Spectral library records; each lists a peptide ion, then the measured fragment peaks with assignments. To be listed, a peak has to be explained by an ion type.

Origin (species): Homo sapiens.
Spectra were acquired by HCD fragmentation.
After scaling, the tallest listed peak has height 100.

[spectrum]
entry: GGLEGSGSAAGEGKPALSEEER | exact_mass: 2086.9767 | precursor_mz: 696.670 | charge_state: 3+
  171.114:2 (int. GL)
  175.119:4 (y1)
  186.123:5 (int. GK)
  228.135:26 (b3)
  243.134:6 (int. LE)
  304.163:5 (y2)
  329.181:4 (a4)
  357.176:19 (b4)
  465.731:12 (y8 2+)
  649.277:6 (y5)
  651.319:16 (y12 2+)
  686.836:16 (y13 2+)
  722.358:8 (y14 2+)
  765.876:8 (y15 2+)
  766.378:13 (y15 2+ isotope)
  794.391:31 (y16 2+)
  837.897:27 (y17 2+)
  857.405:6 (y18-H2O 2+)
  857.902:12 (y18-NH3 2+)
  866.413:100 (y18 2+)
  921.922:24 (y19-H2O 2+)
  930.453:91 (y8)
  930.929:39 (y19 2+)
  1115.574:8 (y10)
  1301.648:8 (y12)
ID confidence: 99%